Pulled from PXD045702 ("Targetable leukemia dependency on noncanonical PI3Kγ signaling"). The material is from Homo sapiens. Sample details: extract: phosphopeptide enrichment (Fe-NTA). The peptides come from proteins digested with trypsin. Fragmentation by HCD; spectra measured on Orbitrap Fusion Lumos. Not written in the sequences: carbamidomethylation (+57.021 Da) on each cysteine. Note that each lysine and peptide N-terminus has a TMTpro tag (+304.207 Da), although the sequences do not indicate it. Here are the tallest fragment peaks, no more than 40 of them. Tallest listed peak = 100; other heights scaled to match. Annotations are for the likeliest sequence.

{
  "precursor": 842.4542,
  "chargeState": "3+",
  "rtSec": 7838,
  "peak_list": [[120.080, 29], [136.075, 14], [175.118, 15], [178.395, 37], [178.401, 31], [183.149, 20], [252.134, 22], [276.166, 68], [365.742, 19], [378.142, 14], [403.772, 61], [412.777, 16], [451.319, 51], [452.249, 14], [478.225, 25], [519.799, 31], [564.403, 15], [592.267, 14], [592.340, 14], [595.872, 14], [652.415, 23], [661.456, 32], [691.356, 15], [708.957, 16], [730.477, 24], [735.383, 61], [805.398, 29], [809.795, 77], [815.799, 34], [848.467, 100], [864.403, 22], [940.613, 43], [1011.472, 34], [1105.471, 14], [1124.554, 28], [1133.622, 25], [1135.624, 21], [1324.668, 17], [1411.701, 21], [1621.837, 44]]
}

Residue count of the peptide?
Number of residues: 17.

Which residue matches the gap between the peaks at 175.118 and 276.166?
gap=101.048; residue=threonine (T); residue mass=101.048

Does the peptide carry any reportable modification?
Yes, namely phosphorylation on S2.

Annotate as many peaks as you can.
y1 at 175.118, y2 at 276.166, y4 at 478.225, y8 at 864.403, y9 at 1011.472, y10 at 1124.554, y12 at 1324.668, y13 at 1411.701, y15 at 1621.837, b2-H3PO4 2+ at 403.772, b5-H2O 2+ at 592.340, b6-H3PO4 2+ at 595.872, b7-H3PO4 2+ at 652.415, b8-H3PO4 2+ at 708.957, parent-H3PO4 3+ at 809.795, internal-S[+79.9663]PL at 378.142, immonium F at 120.080

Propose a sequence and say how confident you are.
KS[+79.9663]PLSSILFSALDSDTR
ID confidence: confident, 99%
Other candidates: none

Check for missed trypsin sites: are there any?
1, located after K1.

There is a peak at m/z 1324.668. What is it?
It is y12 at m/z 1324.668: the last 12 residues (SILFSALDSDTR), charge 1+.